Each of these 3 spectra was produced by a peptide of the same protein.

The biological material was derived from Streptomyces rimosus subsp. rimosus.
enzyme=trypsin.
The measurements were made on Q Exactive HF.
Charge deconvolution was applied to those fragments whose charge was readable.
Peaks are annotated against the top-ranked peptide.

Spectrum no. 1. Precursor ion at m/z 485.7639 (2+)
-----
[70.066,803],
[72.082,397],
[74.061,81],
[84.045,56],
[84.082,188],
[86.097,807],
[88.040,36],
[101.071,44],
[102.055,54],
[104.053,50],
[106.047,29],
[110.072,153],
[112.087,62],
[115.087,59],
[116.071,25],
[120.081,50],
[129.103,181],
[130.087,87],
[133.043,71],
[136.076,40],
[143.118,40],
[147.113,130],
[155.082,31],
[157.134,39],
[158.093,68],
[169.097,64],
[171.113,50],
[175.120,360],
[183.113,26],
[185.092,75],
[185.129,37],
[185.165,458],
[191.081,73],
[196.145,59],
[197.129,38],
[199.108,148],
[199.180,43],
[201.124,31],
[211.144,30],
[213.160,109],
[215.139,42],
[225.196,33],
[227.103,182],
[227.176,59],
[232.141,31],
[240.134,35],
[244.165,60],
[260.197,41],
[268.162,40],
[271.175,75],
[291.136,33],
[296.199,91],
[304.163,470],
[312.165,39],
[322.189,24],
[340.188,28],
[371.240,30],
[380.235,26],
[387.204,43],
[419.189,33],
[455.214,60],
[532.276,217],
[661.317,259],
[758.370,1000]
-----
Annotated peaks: 70.066 P immonium; 72.082 V immonium; 84.045 E-H2O immonium; 86.097 L/I immonium; 88.040 D immonium; 102.055 E immonium; 112.087 R-NH3 immonium; 158.093 y1-NH3; 175.120 y1; 185.165 a2; 199.108 int. PE-CO; 211.144 int. LP; 213.160 b2; 227.103 int. PE; 304.163 y2; 340.188 int. LPE; 419.189 y3; 455.214 int. PELD; 532.276 y4; 661.317 y5; 758.370 y6
Likeliest peptide: VLPELDER
Match confidence: almost certain, 99%

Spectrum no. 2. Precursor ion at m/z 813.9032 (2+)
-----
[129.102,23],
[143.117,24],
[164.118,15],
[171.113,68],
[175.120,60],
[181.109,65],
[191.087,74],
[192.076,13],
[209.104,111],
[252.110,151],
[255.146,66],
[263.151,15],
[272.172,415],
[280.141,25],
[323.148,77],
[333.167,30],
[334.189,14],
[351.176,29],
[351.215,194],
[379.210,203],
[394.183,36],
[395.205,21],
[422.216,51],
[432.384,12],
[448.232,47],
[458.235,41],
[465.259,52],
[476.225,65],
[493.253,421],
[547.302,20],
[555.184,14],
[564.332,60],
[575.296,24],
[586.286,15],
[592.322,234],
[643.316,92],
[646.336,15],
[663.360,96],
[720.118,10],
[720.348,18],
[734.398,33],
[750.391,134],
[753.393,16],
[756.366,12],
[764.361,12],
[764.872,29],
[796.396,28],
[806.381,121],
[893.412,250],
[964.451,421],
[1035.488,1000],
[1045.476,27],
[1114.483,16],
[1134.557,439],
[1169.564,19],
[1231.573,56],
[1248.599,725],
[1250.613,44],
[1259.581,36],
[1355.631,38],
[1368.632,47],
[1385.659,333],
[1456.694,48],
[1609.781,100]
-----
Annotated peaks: 143.117 a2; 171.113 b2; 175.120 y1; 181.109 int. AH-CO; 209.104 int. AH; 252.110 int. HN; 255.146 y2-NH3; 272.172 y2; 280.141 int. AAH; 323.148 int. AHN; 351.176 int. HNV; 351.215 a4; 379.210 b4; 394.183 int. AAHN; 422.216 int. AHNV; 458.235 y4; 465.259 a5; 476.225 b5-NH3; 493.253 b5; 575.296 b6-NH3; 592.322 b6; 643.316 y6; 646.336 b7-NH3; 663.360 b7; 734.398 b8; 806.381 y7; 893.412 y8; 964.451 y9; 1035.488 y10; 1134.557 y11; 1169.564 b12; 1231.573 y12-NH3; 1248.599 y12; 1355.631 b14; 1368.632 y13-NH3; 1385.659 y13; 1456.694 y14
Likeliest peptide: VAAHNVAASYGQGEPR
Match confidence: almost certain, 99%

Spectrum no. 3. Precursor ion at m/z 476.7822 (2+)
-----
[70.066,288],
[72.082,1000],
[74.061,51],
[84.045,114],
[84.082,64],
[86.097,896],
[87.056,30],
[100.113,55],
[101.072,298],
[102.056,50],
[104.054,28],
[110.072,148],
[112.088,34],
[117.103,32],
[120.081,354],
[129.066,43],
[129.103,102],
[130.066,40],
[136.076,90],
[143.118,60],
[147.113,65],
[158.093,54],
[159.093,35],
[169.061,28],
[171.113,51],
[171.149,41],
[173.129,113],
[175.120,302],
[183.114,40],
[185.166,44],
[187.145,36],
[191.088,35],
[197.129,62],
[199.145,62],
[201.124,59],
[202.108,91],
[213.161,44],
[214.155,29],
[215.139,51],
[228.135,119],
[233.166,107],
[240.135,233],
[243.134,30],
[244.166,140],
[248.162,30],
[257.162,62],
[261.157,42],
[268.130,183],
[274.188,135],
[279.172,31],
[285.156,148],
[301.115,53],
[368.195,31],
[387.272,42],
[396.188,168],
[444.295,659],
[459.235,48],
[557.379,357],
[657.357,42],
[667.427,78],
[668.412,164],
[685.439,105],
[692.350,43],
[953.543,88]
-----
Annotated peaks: 72.082 V immonium; 84.045 a1; 86.097 L/I immonium; 101.072 Q immonium; 112.088 R-NH3 immonium; 143.118 int. LG-CO; 158.093 y1-NH3; 169.061 b2; 171.113 int. LG; 175.120 y1; 185.166 int. LV-CO; 213.161 int. LV; 228.135 int. VQ; 240.135 a3; 257.162 y2-NH3; 268.130 b3; 274.188 y2; 285.156 int. GVQ; 368.195 a4; 387.272 y3; 396.188 b4; 444.295 y4; 557.379 y5; 668.412 y6-NH3; 685.439 y6
Likeliest peptide: (-17.03)-QGVQLGLVR
Match confidence: almost certain, 99%

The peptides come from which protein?
NADH dehydrogenase (ndh, A0ABY3YU93).

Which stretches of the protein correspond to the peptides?
VLPELDER (217-224), VAAHNVAASYGQGEPR (337-352), QGVQLGLVR (416-424).

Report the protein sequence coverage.
33/465 residues (7%).